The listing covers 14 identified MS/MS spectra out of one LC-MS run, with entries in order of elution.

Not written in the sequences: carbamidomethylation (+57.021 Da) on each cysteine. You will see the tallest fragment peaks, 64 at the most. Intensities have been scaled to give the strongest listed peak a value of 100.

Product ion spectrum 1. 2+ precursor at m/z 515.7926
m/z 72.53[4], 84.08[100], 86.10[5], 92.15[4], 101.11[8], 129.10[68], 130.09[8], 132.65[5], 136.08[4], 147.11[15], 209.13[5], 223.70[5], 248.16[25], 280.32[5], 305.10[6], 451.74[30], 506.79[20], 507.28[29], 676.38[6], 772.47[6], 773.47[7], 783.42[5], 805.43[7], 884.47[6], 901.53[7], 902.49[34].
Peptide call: KPEVETVTK, 99%
Elemental formula: C45H79N11O16
What each peak is:
84.08 Imm-K-NH3
101.11 a1
129.10 y1-H2O
130.09 y1-NH3
147.11 y1
209.13 b2-NH3
248.16 y2
451.74 y8²⁺
506.79 parent-H2O²⁺
507.28 parent-NH3²⁺
676.38 y6
783.42 b7
805.43 y7
884.47 b8
902.49 y8

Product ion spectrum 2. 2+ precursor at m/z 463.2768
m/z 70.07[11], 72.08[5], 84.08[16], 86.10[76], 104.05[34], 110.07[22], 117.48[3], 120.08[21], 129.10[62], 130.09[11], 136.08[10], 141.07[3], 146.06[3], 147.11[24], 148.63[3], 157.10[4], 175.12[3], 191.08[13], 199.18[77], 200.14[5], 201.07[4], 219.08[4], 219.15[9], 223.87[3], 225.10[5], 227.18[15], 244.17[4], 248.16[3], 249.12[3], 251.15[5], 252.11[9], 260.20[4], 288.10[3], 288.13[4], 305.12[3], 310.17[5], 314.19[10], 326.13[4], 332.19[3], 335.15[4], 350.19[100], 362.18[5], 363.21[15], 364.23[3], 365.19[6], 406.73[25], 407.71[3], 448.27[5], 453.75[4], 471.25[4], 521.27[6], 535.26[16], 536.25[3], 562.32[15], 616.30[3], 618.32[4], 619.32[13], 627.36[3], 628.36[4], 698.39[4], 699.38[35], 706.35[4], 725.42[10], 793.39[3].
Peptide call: LIHNLSTK, 99%
Elemental formula: C41H72N12O12
What each peak is:
84.08 Imm-K-NH3
86.10 Imm-L/I
110.07 Imm-H
129.10 y1-H2O
130.09 y1-NH3
147.11 y1
199.18 a2
227.18 b2
248.16 y2
251.15 internal IH
252.11 internal HN
350.19 y6²⁺
364.23 b3
365.19 internal IHN
406.73 y7²⁺
448.27 y4
562.32 y5
699.38 y6

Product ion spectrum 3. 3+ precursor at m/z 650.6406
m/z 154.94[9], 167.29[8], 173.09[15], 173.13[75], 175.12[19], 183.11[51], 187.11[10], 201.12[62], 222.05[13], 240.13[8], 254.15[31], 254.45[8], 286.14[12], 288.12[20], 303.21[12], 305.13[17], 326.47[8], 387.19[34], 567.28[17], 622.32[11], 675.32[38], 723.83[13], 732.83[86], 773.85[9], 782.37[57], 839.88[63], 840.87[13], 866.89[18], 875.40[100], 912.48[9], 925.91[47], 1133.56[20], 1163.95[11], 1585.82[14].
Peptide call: VTADVDSEGNSNSEEIKR, 99%
Elemental formula: C77H128N24O35
What each peak is:
173.09 internal TA
173.13 a2
175.12 y1
183.11 b2-H2O
201.12 b2
254.15 b3-H2O
286.14 internal ADV
288.12 internal TAD
303.21 y2
387.19 b4
567.28 y10²⁺
675.32 y12²⁺
723.83 y13-H2O²⁺
732.83 y13²⁺
773.85 y14-NH3²⁺
782.37 y14²⁺
839.88 y15²⁺
866.89 y16-NH3²⁺
875.40 y16²⁺
925.91 y17²⁺
1133.56 y10

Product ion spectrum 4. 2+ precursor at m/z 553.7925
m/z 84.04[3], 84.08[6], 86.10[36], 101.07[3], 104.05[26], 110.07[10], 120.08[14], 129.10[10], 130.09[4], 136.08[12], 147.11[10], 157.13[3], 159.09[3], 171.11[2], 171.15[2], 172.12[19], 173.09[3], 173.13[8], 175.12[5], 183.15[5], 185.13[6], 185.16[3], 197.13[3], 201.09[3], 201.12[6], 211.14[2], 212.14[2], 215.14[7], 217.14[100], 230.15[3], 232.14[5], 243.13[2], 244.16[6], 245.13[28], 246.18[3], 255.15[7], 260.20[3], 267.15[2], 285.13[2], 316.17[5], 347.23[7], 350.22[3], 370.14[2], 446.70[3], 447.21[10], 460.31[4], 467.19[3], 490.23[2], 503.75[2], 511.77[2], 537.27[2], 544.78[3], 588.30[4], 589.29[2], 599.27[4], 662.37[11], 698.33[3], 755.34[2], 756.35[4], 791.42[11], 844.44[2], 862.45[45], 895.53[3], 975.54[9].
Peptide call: MLAESDLTVK, 99%
Elemental formula: C47H83N11O17S
What each peak is:
84.04 Imm-E-H2O
84.08 Imm-K-NH3
86.10 Imm-L/I
104.05 Imm-M
129.10 y1-H2O
130.09 y1-NH3
147.11 y1
157.13 internal LA-CO
173.09 internal AE-CO
173.13 internal TV-CO
185.13 internal LA
197.13 internal LT-H2O
201.09 internal AE
201.12 internal TV
215.14 internal LT
217.14 a2
245.13 b2
246.18 y2
316.17 b3
347.23 y3
460.31 y4
544.78 parent-H2O²⁺
662.37 y6
791.42 y7
844.44 y8-H2O
862.45 y8
975.54 y9

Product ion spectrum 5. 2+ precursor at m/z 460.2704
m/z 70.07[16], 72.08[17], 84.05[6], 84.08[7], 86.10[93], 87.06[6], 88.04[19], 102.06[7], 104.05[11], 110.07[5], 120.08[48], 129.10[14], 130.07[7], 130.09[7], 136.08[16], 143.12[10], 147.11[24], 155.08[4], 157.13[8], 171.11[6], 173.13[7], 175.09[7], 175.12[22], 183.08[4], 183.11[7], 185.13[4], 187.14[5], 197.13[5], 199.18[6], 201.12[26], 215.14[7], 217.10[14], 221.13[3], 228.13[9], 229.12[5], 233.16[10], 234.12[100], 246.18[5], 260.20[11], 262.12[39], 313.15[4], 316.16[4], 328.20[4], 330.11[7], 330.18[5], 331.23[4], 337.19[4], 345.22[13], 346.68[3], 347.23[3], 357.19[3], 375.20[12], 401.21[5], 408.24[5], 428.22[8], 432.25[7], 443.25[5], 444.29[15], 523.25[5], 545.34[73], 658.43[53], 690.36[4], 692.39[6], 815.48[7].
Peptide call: NFITVAVR, 99%
Elemental formula: C42H70N12O11
What each peak is:
72.08 Imm-V
86.10 Imm-L/I
87.06 a1
120.08 Imm-F
143.12 internal VA-CO
171.11 internal VA
173.13 internal TV-CO
175.12 y1
183.11 internal TV-H2O
187.14 internal IT-CO
197.13 internal IT-H2O
201.12 internal TV
215.14 internal IT
234.12 a2
262.12 b2
328.20 y3-NH3
345.22 y3
357.19 b3-H2O
375.20 b3
444.29 y4
545.34 y5
658.43 y6

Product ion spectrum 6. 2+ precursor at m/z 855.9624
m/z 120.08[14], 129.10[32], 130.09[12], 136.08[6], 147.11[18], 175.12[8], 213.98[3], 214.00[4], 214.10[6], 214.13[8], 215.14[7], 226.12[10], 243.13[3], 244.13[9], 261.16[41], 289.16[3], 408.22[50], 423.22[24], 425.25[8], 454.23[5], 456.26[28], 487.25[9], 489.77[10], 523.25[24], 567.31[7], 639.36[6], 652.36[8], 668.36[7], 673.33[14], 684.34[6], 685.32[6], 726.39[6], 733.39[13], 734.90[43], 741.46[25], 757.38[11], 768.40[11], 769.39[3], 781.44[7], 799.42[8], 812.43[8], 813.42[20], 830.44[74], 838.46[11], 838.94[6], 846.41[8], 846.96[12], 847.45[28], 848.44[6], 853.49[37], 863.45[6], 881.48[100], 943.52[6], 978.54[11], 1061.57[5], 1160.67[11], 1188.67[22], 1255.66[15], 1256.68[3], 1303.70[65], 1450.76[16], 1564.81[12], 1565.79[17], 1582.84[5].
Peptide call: IEGRPGASLPPLDFNK, 99%
Elemental formula: C77H123N21O23
What each peak is:
120.08 Imm-F
129.10 y1-H2O
130.09 y1-NH3
147.11 y1
214.13 internal GR
215.14 a2
226.12 internal PGA
243.13 b2
244.13 y2-NH3
261.16 y2
408.22 y3
423.22 internal PPLD
456.26 b4
489.77 b10²⁺
523.25 y4
652.36 b13²⁺
684.34 internal PPLDFN
726.39 y14-NH3²⁺
733.39 y6
734.90 y14²⁺
768.40 b8
799.42 y15²⁺
812.43 y7-H2O
813.42 y7-NH3
830.44 y7
846.96 parent-H2O²⁺
847.45 parent-NH3²⁺
853.49 a9
881.48 b9
943.52 y8
978.54 b10
1160.67 a12
1188.67 b12
1255.66 y12
1303.70 b13
1450.76 b14
1564.81 b15

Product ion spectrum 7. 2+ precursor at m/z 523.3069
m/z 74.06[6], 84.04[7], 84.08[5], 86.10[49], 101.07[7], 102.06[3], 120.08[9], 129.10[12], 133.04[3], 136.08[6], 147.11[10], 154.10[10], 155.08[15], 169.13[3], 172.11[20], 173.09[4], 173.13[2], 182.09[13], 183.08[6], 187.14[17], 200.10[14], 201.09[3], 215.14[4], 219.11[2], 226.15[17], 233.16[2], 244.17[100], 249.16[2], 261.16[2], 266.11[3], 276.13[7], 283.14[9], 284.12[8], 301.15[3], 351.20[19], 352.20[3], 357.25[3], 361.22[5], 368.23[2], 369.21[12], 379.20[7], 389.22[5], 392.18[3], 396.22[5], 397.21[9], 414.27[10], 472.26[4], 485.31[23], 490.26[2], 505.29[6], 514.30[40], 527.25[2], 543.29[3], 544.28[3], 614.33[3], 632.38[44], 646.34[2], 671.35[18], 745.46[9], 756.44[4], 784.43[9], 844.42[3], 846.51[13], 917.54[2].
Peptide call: QATIFAGLPK, 99%
Elemental formula: C49H80N12O13
What each peak is:
74.06 Imm-T
84.04 Imm-Q-NH3
84.08 Imm-K-NH3
86.10 Imm-L/I
101.07 a1
120.08 Imm-F
129.10 y1-H2O
147.11 y1
155.08 internal AT-H2O
172.11 a2
173.09 internal AT
182.09 b2-H2O
183.08 b2-NH3
187.14 internal TI-CO
200.10 b2
215.14 internal TI
219.11 internal FA
226.15 y2-H2O
233.16 internal IF-CO
244.17 y2
261.16 internal IF
276.13 internal FAG
283.14 b3-H2O
284.12 b3-NH3
301.15 b3
357.25 y3
389.22 internal IFAG
396.22 b4-H2O
397.21 b4-NH3
414.27 y4
485.31 y5
514.30 parent-H2O²⁺
543.29 b5-H2O
544.28 b5-NH3
614.33 b6-H2O
632.38 y6
671.35 b7-H2O
745.46 y7
784.43 b8-H2O
846.51 y8
917.54 y9

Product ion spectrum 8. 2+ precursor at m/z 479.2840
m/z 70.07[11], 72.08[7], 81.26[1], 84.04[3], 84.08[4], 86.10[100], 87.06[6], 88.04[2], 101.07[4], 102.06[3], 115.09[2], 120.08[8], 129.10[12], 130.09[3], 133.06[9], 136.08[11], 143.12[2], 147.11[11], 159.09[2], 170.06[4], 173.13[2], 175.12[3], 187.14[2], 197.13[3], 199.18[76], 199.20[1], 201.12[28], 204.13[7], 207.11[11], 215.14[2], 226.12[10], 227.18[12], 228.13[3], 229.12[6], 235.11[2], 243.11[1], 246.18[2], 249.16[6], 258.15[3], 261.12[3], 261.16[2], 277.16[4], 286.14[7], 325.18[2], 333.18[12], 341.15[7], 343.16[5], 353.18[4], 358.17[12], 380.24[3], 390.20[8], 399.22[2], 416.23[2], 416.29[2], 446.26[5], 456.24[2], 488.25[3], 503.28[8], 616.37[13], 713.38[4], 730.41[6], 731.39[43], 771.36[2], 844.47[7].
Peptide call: LIDGLLGEK, 99%
Elemental formula: C43H76N10O14
What each peak is:
84.04 Imm-E-H2O
84.08 Imm-K-NH3
86.10 Imm-L/I
88.04 Imm-D
102.06 Imm-E
129.10 y1-H2O
130.09 y1-NH3
147.11 y1
199.18 a2
201.12 internal ID-CO
227.18 b2
229.12 internal ID
258.15 y2-H2O
286.14 internal IDG
333.18 y3
399.22 b4
446.26 y4
616.37 y6
713.38 y7-H2O
731.39 y7
844.47 y8

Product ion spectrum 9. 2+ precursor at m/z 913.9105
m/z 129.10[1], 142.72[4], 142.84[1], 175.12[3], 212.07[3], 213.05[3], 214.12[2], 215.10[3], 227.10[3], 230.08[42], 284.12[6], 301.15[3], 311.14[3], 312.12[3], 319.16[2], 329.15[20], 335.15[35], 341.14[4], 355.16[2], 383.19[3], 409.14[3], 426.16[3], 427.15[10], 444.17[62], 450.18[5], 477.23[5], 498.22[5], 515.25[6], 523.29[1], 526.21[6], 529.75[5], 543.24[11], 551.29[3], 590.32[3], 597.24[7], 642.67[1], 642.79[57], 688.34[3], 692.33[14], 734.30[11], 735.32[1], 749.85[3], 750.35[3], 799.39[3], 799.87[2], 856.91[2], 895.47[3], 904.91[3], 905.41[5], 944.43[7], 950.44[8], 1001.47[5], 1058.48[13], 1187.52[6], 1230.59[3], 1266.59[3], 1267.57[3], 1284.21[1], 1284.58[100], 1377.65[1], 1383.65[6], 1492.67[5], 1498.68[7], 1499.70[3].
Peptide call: DNVDVPEGGPIHFDCR, 99%
Elemental formula: C77H115N23O27S
What each peak is:
175.12 y1
212.07 b2-H2O
213.05 b2-NH3
214.12 internal NV
215.10 internal VD
227.10 internal PE
230.08 b2
284.12 internal PEG
301.15 a3
311.14 b3-H2O
312.12 b3-NH3
329.15 b3
335.15 y2
341.14 internal PEGG
383.19 internal VPEG
426.16 b4-H2O
427.15 b4-NH3
444.17 b4
450.18 y3
515.25 a5
526.21 b5-NH3
529.75 y9²⁺
543.24 b5
597.24 y4
642.79 y11²⁺
692.33 y12²⁺
734.30 y5
749.85 y13²⁺
750.35 y13²⁺ isotope
799.39 y14²⁺
904.91 parent-H2O²⁺
905.41 parent-NH3²⁺
944.43 y7
1001.47 y8
1058.48 y9
1187.52 y10
1230.59 b12
1284.58 y11
1377.65 b13
1383.65 y12
1492.67 b14
1498.68 y13

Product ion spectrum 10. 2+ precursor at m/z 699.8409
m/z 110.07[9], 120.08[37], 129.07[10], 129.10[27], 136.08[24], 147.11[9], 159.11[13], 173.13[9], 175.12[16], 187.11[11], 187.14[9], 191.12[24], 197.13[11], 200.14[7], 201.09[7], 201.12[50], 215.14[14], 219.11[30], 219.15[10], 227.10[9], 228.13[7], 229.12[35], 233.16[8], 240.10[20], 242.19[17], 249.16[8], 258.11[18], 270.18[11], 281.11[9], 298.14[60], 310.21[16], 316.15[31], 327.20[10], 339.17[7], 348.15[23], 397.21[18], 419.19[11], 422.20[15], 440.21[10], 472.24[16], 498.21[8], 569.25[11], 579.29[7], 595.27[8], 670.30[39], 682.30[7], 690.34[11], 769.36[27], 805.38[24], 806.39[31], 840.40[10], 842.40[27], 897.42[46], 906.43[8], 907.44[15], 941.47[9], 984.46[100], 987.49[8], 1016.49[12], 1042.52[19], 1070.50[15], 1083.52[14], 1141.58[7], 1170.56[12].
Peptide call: DLSVSGAVTACYR, 99%
Elemental formula: C58H95N17O21S
What each peak is:
129.07 internal GA
136.08 Imm-Y
159.11 internal SV-CO
175.12 y1
187.11 internal SV
201.12 a2
228.13 internal GAV
229.12 b2
298.14 b3-H2O
316.15 b3
397.21 b4-H2O
440.21 y8-H2O²⁺
498.21 y3
569.25 y4
670.30 y5
769.36 y6
840.40 y7
897.42 y8
984.46 y9
1083.52 y10
1170.56 y11

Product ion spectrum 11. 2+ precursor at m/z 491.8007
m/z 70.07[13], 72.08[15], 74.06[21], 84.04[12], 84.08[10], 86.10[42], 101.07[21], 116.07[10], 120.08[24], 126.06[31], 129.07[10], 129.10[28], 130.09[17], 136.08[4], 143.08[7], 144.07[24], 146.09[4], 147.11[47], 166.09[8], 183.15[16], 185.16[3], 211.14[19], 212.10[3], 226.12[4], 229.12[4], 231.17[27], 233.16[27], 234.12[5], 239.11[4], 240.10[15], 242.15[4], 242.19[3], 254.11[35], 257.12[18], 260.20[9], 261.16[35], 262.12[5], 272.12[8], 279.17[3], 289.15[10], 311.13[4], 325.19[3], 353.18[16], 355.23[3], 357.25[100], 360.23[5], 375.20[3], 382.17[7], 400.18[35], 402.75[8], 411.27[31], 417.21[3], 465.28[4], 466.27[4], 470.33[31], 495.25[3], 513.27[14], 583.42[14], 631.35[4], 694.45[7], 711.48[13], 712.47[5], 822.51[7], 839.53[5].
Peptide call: (+42.01)-TQQLLPIK, 99%
Elemental formula: C45H79N11O13
What each peak is:
70.07 Imm-P
74.06 Imm-T
84.04 Imm-Q-NH3
84.08 Imm-K-NH3
86.10 Imm-L/I
101.07 Imm-Q
116.07 a1
129.10 y1-H2O
130.09 y1-NH3
144.07 b1
147.11 y1
183.15 internal LP-CO
211.14 internal LP
242.15 internal QL
242.19 y2-H2O
254.11 b2-H2O
257.12 internal QQ
260.20 y2
272.12 b2
355.23 internal QLL
357.25 y3
382.17 b3-H2O
400.18 b3
470.33 y4
495.25 b4-H2O
513.27 b4
583.42 y5
694.45 y6-NH3
711.48 y6
822.51 y7-NH3
839.53 y7

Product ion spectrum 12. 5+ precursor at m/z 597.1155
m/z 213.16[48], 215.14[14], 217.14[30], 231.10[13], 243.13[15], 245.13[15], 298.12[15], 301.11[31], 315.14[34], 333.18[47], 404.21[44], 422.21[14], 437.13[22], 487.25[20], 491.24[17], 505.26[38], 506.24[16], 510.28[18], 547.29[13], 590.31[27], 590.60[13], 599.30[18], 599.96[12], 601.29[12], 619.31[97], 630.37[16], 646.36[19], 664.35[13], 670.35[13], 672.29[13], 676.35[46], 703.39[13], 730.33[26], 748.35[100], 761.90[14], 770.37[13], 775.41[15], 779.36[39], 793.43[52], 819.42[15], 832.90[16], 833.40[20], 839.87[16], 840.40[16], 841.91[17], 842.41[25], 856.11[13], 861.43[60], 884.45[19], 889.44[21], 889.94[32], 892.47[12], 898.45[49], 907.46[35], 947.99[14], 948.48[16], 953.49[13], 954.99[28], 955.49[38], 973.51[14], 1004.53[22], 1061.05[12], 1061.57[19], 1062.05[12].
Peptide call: VIWQMLFHIPGHPGHGSLLLENTAGEK, 90%
Elemental formula: C137H209N37O36S
What each peak is:
213.16 b2
215.14 internal LE-CO
217.14 internal ML-CO
243.13 internal LE
245.13 internal ML
315.14 internal WQ
333.18 y3
404.21 y4
505.26 y5
601.29 y6-H2O
619.31 y6
676.35 y13-NH3²⁺
730.33 y7-H2O
748.35 y7
761.90 y15²⁺
775.41 y22³⁺
861.43 y8
907.46 y18²⁺
947.99 b17²⁺
954.99 y19-H2O²⁺
955.49 y19-NH3²⁺
1004.53 b18²⁺

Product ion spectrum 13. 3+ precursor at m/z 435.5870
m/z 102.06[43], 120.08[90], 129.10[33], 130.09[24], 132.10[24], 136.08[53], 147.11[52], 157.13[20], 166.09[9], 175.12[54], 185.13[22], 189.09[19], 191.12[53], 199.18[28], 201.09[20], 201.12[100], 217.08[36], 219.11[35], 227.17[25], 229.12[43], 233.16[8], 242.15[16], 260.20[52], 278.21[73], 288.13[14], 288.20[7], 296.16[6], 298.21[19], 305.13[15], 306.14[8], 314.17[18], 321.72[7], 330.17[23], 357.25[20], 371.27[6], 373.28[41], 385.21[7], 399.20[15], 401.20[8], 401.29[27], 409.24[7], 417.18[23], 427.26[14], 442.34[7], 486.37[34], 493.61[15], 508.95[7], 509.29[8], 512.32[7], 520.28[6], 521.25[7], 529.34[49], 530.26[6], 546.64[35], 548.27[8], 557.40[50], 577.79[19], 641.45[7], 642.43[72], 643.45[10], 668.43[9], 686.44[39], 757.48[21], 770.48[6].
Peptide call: AFSELAEAILIK, 99%
Elemental formula: C61H101N13O18
What each peak is:
102.06 Imm-E
120.08 Imm-F
129.10 y1-H2O
130.09 y1-NH3
147.11 y1
191.12 a2
219.11 b2
260.20 y2
288.13 b3-H2O
296.16 internal ELA-H2O
298.21 internal AIL
306.14 b3
314.17 internal ELA
330.17 internal SEL
373.28 y3
385.21 internal LAEA
401.20 internal SELA
417.18 b4-H2O
427.26 internal EAIL
486.37 y4
520.28 a5
530.26 b5-H2O
548.27 b5
557.40 y5
668.43 y6-H2O
686.44 y6
757.48 y7

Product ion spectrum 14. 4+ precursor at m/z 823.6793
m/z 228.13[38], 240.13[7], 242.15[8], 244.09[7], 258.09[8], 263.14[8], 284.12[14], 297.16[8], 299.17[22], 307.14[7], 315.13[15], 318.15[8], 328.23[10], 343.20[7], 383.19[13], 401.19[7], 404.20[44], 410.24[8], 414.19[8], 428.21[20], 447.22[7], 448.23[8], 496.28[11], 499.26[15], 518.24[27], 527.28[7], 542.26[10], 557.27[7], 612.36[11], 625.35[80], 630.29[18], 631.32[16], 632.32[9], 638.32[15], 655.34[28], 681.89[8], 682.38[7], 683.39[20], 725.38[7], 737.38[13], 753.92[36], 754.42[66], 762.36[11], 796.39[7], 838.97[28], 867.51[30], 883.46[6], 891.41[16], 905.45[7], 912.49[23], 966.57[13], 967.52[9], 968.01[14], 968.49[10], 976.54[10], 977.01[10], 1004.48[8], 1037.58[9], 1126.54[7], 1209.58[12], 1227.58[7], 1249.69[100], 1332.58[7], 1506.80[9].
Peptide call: NIAENLVEDGATLQM(+15.99)GIGSIPDAVLAALTNHK, 99%
Elemental formula: C141H235N39O49S
What each peak is:
228.13 b2
242.15 internal LQ
244.09 internal EN
284.12 internal PDA
299.17 b3
315.13 internal AEN
318.15 internal M(+15.99)GI
343.20 internal TLQ
383.19 internal PDAV
428.21 b4
496.28 internal PDAVL
499.26 y4
542.26 b5
612.36 y5
625.35 y12²⁺
638.32 b6-NH3
655.34 b6
681.89 y13²⁺
683.39 y6
737.38 b7-NH3
753.92 y15²⁺
754.42 b7
838.97 y17²⁺
867.51 y8
883.46 b8
912.49 y18²⁺
966.57 y9
967.52 y19-H2O²⁺
968.01 y19-NH3²⁺
1126.54 b11
1209.58 b12-H2O
1227.58 b12
1249.69 y12

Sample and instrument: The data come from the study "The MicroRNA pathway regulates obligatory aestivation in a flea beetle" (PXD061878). The specimen is from Psylliodes chrysocephalus. The study asks whether the microRNA pathway regulates obligatory summer dormancy (aestivation) in the cabbage stem flea beetle. Female adults fed dsRNA against Dicer-1 and Drosha, or control dsRNA against GFP, were sampled before aestivation (5 days) and during aestivation (15 days), with controls also at 30 days. Whole-body proteomes were compared by label-free quantification. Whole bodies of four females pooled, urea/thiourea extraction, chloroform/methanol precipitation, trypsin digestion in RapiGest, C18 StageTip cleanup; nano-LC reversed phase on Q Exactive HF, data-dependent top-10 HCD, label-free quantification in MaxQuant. Sample details: material: whole body, adult females (pool of 4). Digested with trypsin. Method used for fragmentation: HCD.